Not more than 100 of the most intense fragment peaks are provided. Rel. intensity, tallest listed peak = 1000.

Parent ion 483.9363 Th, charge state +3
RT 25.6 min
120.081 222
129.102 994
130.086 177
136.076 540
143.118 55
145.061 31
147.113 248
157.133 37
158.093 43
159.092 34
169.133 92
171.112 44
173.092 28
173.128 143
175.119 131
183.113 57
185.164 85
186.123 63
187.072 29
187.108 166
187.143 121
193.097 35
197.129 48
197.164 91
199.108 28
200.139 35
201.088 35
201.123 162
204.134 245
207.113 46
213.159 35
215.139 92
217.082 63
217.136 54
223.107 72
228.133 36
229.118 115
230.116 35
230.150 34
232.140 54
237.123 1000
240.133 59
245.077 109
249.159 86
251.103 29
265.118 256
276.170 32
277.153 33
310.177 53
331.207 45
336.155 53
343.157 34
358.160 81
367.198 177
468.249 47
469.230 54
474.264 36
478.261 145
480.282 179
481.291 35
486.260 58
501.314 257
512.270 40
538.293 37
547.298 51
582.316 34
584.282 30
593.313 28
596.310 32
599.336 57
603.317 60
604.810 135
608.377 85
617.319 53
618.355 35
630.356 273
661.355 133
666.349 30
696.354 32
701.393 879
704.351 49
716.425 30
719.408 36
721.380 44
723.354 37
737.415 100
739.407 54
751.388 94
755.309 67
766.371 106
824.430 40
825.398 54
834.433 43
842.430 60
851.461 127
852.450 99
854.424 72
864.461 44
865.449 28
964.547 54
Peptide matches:
1. KLDELNEKLYGK - 0.99
PTMs: none; Molecular formula: C65H108N16O21; Monoisotopic mass: 1448.7875 Da; Precursor error: -0.3 ppm; Matched intensity: 39%; Backbone bonds with an ion: 11 of 11; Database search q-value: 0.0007; Precursor neutral mass: 1448.787 Da; Stretches of unproven order: none
Peak assignments:
ion	m/z
y1-H2O	129.102
y1-NH3	130.086
Imm-Y	136.076
y1	147.113
y2-H2O	186.123
y2-NH3	187.108
y2	204.134
LDE internal	358.160
y3	367.198
b4-H2O	468.249
b4-NH3	469.230
y8-NH3++	474.264
p-NH3+++	478.261
y4	480.282
b4	486.260
y9-H2O++	538.293
y9++	547.298
b5-NH3	582.316
b5	599.336
y10++	604.810
y5	608.377
y11++	661.355
b6-NH3	696.354
y6-H2O	719.408
y6	737.415
b7-NH3	825.398
y7-NH3	834.433
b7	842.430
y7	851.461
y8	964.547

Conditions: Digestion of the proteins employed trypsin. Tandem mass spectra were obtained on Q Exactive HF by means of HCD fragmentation.